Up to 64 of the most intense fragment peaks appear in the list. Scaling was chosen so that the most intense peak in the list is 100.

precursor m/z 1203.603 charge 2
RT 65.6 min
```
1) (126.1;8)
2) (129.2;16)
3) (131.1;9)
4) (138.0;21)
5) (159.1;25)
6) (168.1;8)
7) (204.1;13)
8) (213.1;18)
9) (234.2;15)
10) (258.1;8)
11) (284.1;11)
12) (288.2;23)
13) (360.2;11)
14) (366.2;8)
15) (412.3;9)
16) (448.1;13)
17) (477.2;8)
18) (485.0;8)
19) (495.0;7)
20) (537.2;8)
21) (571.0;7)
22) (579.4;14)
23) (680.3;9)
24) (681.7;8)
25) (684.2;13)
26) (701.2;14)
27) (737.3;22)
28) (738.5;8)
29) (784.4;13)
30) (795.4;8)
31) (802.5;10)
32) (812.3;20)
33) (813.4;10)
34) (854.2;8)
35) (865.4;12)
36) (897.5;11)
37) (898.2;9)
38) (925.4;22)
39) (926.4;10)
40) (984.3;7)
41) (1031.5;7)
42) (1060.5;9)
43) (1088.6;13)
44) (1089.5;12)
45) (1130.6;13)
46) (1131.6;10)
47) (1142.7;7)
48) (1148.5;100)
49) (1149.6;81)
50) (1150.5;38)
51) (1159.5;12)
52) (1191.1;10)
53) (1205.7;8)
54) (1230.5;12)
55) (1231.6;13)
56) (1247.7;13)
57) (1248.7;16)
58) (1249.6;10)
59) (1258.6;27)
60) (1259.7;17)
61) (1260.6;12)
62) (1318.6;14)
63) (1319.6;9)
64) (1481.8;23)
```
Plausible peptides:
#1 KAFCSFQIYAVPWQGTMTLSK (confidence 0.99)
Modified residues: none
Elemental formula: C112H168N26O29S2
Calculated mass: 2405.1912 Da
Cleavages seen: 13 of 20
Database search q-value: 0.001
Ion assignments:
```
1) (126.1;8) "?"
2) (129.2;16) "?"
3) (131.1;9) "?"
4) (138.0;21) "?"
5) (159.1;25) "Imm-W"
6) (168.1;8) "?"
7) (204.1;13) "?"
8) (213.1;18) "?"
9) (234.2;15) "y2"
10) (258.1;8) "?"
11) (284.1;11) "?"
12) (288.2;23) "?"
13) (360.2;11) "?"
14) (366.2;8) "?"
15) (412.3;9) "?"
16) (448.1;13) "y4"
17) (477.2;8) "?"
18) (485.0;8) "?"
19) (495.0;7) "?"
20) (537.2;8) "b5"
21) (571.0;7) "?"
22) (579.4;14) "y5"
23) (680.3;9) "y6"
24) (681.7;8) "?"
25) (684.2;13) "b6"
26) (701.2;14) "?"
27) (737.3;22) "y7"
28) (738.5;8) "?"
29) (784.4;13) "a7"
30) (795.4;8) "b7-NH3"
31) (802.5;10) "?"
32) (812.3;20) "b7"
33) (813.4;10) "b7 13C"
34) (854.2;8) "?"
35) (865.4;12) "y8"
36) (897.5;11) "a8"
37) (898.2;9) "?"
38) (925.4;22) "b8"
39) (926.4;10) "b8 13C"
40) (984.3;7) "?"
41) (1031.5;7) "?"
42) (1060.5;9) "a9"
43) (1088.6;13) "b9"
44) (1089.5;12) "?"
45) (1130.6;13) "?"
46) (1131.6;10) "?"
47) (1142.7;7) "b10-NH3"
48) (1148.5;100) "y10"
49) (1149.6;81) "y10 13C"
50) (1150.5;38) "?"
51) (1159.5;12) "b10"
52) (1191.1;10) "?"
53) (1205.7;8) "?"
54) (1230.5;12) "y11-NH3 or a11"
55) (1231.6;13) "?"
56) (1247.7;13) "y11"
57) (1248.7;16) "?"
58) (1249.6;10) "?"
59) (1258.6;27) "b11"
60) (1259.7;17) "b11 13C"
61) (1260.6;12) "?"
62) (1318.6;14) "y12"
63) (1319.6;9) "y12 13C"
64) (1481.8;23) "y13"
```

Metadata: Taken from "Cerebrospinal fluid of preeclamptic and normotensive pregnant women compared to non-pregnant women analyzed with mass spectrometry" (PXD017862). Sample: Homo sapiens. CSF (1 mL) taken before anesthetic administration, centrifuged within one hour, stored at -80 °C; label-free LC-MS/MS on an Orbitrap Fusion Lumos. Sample details: material: cerebrospinal fluid. Protein digestion was performed with trypsin. Mass spectrometer Orbitrap Fusion Lumos, fragmentation HCD. The fragment scans are low resolution (about ±0.5 m/z).